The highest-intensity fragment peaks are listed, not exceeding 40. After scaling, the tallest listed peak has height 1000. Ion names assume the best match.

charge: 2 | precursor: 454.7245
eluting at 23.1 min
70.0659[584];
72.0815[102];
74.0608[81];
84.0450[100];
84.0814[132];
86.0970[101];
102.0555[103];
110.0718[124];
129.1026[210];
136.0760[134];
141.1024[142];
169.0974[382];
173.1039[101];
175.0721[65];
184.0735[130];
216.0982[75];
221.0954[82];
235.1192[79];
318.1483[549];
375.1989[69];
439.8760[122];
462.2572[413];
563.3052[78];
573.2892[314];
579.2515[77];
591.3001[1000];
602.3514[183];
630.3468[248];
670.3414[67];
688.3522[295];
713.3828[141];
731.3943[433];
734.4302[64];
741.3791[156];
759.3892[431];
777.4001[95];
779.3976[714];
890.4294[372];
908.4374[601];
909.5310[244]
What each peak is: {"y2": 221.0954, "y3": 318.1483, "y7": 779.3976, "b5": 591.3001, "b6": 688.3522, "b7": 759.3892, "b5-H2O": 573.2892, "b6-H2O": 670.3414, "b7-H2O": 741.3791, "a1": 102.0555, "a5": 563.3052, "a7": 731.3943, "precursor": 908.4374, "internal PA-CO": 141.1024, "internal PA": 169.0974, "internal HP": 235.1192, "internal PRAH": 462.2572, "internal PRAHPA": 630.3468, "P immonium": 70.0659, "E-H2O immonium": 84.0450, "H immonium": 110.0718}
Sequences that fit:
* EPRAHPAM, 0.98
Molecular formula: C38H61N13O11S; Precursor error: +1.1 ppm; Matched intensity: 73%; Cleavages seen: 4 of 7; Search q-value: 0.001; Protein: UBA-like domain-containing protein 1 (UBALD1, Q8TB05); Taxon: Homo sapiens; Residues whose order the peaks leave open: P2-H5

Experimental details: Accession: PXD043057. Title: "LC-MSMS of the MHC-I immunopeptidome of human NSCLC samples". Sampled organism(s): Homo sapiens. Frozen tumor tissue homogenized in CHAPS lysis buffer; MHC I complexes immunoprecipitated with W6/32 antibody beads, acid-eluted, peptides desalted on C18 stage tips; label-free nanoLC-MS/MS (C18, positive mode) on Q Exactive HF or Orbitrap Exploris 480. Experimental condition: material: lung tumor tissue; clinical group: non-small cell lung carcinoma; extract: MHC class I immunoprecipitation (W6/32), eluted peptides. No protease step here; the peptides were measured undigested.